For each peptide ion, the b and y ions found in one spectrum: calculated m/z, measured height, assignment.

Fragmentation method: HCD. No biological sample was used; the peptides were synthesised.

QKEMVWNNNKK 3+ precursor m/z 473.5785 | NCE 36
617.337(100%)[y5] 147.113(99%)[y1] 503.294(61%)[y4] 803.416(60%)[y6] 275.208(46%)[y2]
389.251(31%)[y3] 386.203(9%)[b3] 616.312(9%)[b5]

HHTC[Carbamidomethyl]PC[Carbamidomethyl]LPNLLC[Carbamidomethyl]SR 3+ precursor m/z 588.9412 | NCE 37
859.445(100%)[y7] 536.203(46%)[b4] 275.125(30%)[b2] 762.393(24%)[y6] 535.266(22%)[y4]
648.350(19%)[y5] 422.182(19%)[y3] 175.119(17%)[y1] 793.287(14%)[b6] 906.371(10%)[b7]
268.605(6%)[b4++] 262.151(5%)[y2] 397.147(5%)[b6++] 376.173(4%)[b3] 972.530(3%)[y8]

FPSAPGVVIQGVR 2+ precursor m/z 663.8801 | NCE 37
924.562(100%)[y9] 1082.632(31%)[y11] 671.420(17%)[y6] 827.510(16%)[y8] 995.600(13%)[y10]
245.128(11%)[b2] 332.160(9%)[b3] 572.352(9%)[y5] 462.785(8%)[y9++] 175.119(6%)[y1]
403.198(6%)[b4] 459.267(4%)[y4] 770.488(4%)[y7] 1179.684(4%)[y12] 331.209(3%)[y3]
590.346(2%)[y12++] 498.303(1%)[y10++]

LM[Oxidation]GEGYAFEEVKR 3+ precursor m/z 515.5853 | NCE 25
642.815(100%)[y11++] 716.332(32%)[y12++] 549.783(15%)[y9++] 261.127(11%)[b2] 807.436(9%)[y6]
660.367(9%)[y5] 531.325(8%)[y4] 878.473(7%)[y7] 404.222(5%)[y6++] 439.740(5%)[y7++]
738.313(5%)[b7] 614.304(4%)[y10++] 521.272(3%)[y8++] 402.282(3%)[y3] 175.119(3%)[y1]
667.276(2%)[b6] 1098.558(2%)[y9] 303.214(2%)[y2] 318.148(2%)[b3] 447.191(2%)[b4]
330.687(1%)[y5++] 885.381(1%)[b8] 504.212(1%)[b5] 201.645(1%)[y3++] 266.166(1%)[y4++]

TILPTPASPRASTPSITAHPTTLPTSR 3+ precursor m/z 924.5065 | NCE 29
872.484(100%)[y8] 1222.648(95%)[y24++] 215.139(56%)[b2] 1123.598(26%)[y22++] 1279.190(14%)[y25++]
1009.543(14%)[y9] 328.223(12%)[b3] 1762.970(11%)[b18] 950.518(9%)[b19++] 505.275(8%)[y9++]
1174.122(8%)[y23++] 460.251(7%)[y4] 175.119(7%)[y1] 775.431(6%)[y7] 1080.580(6%)[y10]
1181.627(5%)[y11] 436.745(5%)[y8++] 739.902(5%)[y14++] 591.317(3%)[y11++] 996.037(2%)[y19++]
881.989(2%)[b18++] 1590.885(2%)[b16] 1691.933(2%)[b17] 573.336(2%)[y5] 1039.553(2%)[y20++]
425.276(2%)[b4] 795.946(2%)[b16++] 1255.684(2%)[b25++]

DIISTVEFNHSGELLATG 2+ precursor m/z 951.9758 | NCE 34
229.118(100%)[b2] 342.202(42%)[b3] 177.087(26%)[y2] 1429.659(18%)[b13] 429.234(9%)[b4]
248.124(7%)[y3] 1156.563(7%)[b10] 1542.743(6%)[b14] 715.333(5%)[b13++] 884.447(5%)[y9]
1243.595(4%)[b11] 629.350(4%)[b6]

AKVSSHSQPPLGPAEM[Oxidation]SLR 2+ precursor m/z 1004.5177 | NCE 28
825.421(100%)[b8] 1183.614(96%)[y11] 610.331(17%)[b6] 697.363(15%)[b7] 855.417(14%)[y16++]
876.424(13%)[y8] 1086.561(12%)[y10] 1398.705(12%)[y13] 904.952(9%)[y17++] 1132.611(8%)[b11]
922.474(7%)[b9] 768.385(7%)[y14++] 811.901(4%)[y15++] 175.119(3%)[y1] 1486.765(3%)[b15]
1311.673(3%)[y12] 1189.632(3%)[b12] 819.403(3%)[y7] 522.270(3%)[y4]

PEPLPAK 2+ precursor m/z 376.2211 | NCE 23
525.340(100%)[y5] 227.103(58%)[b2] 315.203(27%)[y3] 147.113(12%)[y1] 654.382(11%)[y6]
437.239(6%)[b4] 605.329(4%)[b6] 263.173(4%)[y5++]

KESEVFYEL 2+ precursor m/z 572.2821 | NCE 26
720.356(100%)[b6] 883.420(86%)[b7] 1012.462(80%)[b8] 132.102(55%)[y1] 573.288(39%)[b5]
261.145(19%)[y2] 424.208(11%)[y3] 474.219(6%)[b4] 442.213(6%)[b7++] 571.276(5%)[y4]
506.735(3%)[b8++] 258.145(3%)[b2] 360.682(3%)[b6++] 345.177(2%)[b3] 670.345(1%)[y5]

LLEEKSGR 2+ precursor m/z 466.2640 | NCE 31
705.353(100%)[y6] 576.310(46%)[y5] 175.119(43%)[y1] 409.722(40%)[y7++] 227.175(23%)[b2]
447.267(21%)[y4] 319.172(12%)[y3] 818.437(12%)[y7] 356.218(8%)[b3] 353.180(6%)[y6++]

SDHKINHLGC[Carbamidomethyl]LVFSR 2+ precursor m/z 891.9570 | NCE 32
790.928(100%)[y13++] 1202.610(88%)[y10] 838.424(65%)[y7] 1315.694(63%)[y11] 468.220(57%)[b4]
1088.567(48%)[y9] 581.304(48%)[b5] 951.508(45%)[y8] 340.125(40%)[b3] 722.398(27%)[y12++]
945.490(18%)[b8] 695.347(18%)[b6] 409.219(16%)[y3] 832.406(14%)[b7] 1443.789(12%)[y12]
175.119(12%)[y1] 262.151(9%)[y2] 508.288(9%)[y4] 781.403(9%)[y6] 621.372(6%)[y5]
687.851(3%)[b12++] 848.441(2%)[y14++] 638.317(2%)[b11++] 658.351(2%)[y11++] 581.775(2%)[b10++]
601.809(2%)[y10++]